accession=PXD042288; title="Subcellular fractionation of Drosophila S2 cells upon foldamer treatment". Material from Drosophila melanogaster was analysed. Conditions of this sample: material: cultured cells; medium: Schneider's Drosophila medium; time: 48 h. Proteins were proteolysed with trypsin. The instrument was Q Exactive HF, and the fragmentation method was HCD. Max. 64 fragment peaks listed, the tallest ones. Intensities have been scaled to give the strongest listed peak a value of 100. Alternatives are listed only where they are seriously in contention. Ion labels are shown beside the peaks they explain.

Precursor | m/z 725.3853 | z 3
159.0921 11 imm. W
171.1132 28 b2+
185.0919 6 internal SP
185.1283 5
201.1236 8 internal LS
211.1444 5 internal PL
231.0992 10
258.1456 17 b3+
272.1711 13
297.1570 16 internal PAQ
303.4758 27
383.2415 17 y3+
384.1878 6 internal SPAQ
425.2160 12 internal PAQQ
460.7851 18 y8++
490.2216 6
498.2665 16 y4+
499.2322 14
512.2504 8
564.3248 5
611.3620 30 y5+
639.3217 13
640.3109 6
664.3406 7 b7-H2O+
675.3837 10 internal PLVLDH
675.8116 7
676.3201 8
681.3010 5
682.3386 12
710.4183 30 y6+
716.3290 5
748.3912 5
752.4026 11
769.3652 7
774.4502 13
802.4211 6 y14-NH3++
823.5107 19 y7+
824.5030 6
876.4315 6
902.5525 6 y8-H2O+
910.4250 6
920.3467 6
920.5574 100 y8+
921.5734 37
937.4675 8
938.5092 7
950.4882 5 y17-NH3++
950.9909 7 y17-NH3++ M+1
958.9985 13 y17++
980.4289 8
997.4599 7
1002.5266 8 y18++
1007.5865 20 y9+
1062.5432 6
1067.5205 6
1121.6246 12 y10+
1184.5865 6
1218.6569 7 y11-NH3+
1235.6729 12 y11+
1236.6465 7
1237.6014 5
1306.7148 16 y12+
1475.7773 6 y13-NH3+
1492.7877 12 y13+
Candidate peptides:
  GLSPAQQWANNSPLVLDHVK (prob. 99%)
Molecular formula: C97H152N28O29 | Precursor mass error: +2.8 ppm | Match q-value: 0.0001 | Protein: Coatomer subunit alpha (alphaCOP, O77285) | Observed mass: 2173.134 Da | Stretches of unproven order: G1-L2, P4-Q7, H18-K20